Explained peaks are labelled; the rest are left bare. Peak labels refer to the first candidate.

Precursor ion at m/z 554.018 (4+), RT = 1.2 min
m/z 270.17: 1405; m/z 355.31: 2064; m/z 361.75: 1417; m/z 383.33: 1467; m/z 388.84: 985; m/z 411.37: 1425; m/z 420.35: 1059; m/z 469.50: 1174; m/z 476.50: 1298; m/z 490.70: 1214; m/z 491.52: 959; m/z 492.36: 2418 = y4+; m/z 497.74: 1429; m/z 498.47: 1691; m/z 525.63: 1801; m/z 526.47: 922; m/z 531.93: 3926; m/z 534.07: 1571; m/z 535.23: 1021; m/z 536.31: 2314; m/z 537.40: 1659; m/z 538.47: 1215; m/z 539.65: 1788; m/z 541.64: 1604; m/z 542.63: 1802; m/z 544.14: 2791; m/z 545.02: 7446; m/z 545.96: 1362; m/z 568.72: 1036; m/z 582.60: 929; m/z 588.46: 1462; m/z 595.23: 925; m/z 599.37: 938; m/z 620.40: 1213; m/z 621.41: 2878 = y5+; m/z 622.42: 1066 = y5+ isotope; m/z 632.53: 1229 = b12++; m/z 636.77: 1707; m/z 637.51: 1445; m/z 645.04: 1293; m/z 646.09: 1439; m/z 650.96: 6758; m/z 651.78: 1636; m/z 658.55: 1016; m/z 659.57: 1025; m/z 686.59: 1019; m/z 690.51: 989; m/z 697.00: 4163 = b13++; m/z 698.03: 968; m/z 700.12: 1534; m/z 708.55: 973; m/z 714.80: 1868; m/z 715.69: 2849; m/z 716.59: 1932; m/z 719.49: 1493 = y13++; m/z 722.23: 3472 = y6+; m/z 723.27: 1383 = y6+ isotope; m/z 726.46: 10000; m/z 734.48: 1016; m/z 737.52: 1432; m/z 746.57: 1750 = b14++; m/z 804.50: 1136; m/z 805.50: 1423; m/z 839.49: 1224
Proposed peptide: DVHVPDIGSDEVEVTEVM[Oxidation]VK
Posterior probability: 0.90
Also possible: none
Modified residues: oxidation on M18
Elemental formula: C94H153N23O36S
Calculated mass: 2212.0569 Da
Bonds covered: 6 of 19
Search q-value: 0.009
Order taken from the database: D1-I7, G8-V12, V17-K20

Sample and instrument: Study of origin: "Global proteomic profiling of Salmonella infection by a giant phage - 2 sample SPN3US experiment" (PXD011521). The protease used was trypsin. Mass spectrometer used: LTQ Orbitrap Velos. Fragment tolerance: 0.5 m/z.